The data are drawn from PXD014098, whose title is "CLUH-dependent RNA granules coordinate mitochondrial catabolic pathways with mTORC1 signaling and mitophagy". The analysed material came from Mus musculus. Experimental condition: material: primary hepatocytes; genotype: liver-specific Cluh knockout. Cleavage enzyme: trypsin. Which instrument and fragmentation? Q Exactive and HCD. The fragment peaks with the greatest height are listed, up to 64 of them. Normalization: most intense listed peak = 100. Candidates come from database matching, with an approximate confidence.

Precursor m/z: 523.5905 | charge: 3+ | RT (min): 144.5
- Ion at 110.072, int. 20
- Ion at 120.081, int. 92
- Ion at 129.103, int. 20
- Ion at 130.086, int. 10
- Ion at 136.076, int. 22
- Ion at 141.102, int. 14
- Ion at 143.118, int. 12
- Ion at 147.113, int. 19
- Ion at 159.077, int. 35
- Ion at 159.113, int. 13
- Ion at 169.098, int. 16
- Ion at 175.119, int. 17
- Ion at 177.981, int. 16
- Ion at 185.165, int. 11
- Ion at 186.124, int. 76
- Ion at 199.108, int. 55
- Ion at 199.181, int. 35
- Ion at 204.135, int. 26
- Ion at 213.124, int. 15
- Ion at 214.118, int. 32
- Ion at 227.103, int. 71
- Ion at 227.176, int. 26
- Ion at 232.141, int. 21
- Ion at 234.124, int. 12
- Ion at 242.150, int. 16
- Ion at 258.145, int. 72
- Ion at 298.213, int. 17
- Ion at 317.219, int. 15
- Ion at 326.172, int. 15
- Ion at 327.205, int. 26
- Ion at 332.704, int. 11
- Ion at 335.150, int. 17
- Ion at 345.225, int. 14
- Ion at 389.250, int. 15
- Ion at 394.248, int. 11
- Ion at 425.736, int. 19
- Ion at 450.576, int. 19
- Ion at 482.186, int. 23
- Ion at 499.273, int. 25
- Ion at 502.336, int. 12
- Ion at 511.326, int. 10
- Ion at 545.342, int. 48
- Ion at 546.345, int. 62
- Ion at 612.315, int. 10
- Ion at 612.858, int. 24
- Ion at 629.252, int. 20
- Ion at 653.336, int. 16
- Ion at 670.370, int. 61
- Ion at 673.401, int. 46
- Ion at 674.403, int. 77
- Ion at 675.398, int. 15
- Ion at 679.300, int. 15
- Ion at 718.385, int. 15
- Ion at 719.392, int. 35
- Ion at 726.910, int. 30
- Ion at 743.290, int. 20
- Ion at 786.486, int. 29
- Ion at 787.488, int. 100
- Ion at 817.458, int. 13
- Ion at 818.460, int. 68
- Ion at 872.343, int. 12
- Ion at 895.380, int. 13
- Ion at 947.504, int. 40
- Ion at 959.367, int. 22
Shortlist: {"NVLLAVSENFM[Oxidation]C[Carbamidomethyl]R": "99%"}
Elemental formula: C66H109N19O21S2
Monoisotopic mass: 1567.7487 Da
Precursor mass error: +0.6 ppm
Explained intensity: 26%
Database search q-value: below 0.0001
Neutral mass: 1567.750 Da
Order taken from the database: N1-V2, L4-A5
Peak identities: 120.08 F immonium, 175.12 y1, 186.12 a2, 214.12 b2, 258.15 int. AVS, 298.21 int. LLA, 327.21 b3, 335.15 y2, 482.19 y3, 511.33 b5, 629.25 y4, 679.30 y5-CH4SO, 743.29 y5, 872.34 y6, 959.37 y7